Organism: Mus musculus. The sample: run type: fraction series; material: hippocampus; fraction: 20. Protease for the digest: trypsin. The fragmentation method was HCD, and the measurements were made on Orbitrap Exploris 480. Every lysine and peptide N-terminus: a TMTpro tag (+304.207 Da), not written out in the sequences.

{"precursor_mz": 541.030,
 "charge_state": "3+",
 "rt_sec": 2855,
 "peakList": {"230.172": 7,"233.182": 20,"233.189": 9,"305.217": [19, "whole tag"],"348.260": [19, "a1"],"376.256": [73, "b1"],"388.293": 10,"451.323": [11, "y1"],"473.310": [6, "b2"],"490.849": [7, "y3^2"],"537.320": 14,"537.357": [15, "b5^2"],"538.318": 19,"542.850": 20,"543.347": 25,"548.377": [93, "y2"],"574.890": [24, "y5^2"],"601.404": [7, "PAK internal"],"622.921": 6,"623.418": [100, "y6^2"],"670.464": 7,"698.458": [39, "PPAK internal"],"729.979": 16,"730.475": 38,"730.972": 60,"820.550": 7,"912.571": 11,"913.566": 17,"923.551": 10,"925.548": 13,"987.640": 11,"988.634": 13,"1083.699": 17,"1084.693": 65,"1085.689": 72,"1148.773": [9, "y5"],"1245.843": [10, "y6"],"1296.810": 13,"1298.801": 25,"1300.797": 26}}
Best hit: APPAKPK
Estimated confidence: 99%
Calculated monoisotopic mass: 1620.0544 Da
Explained intensity: 44%
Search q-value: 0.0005
From protein: Myelin-associated oligodendrocyte basic protein (Mobp, Q9D2P8)
Position in protein: 91-97
Organism: Mus musculus
Stretches of unproven order: P3-A4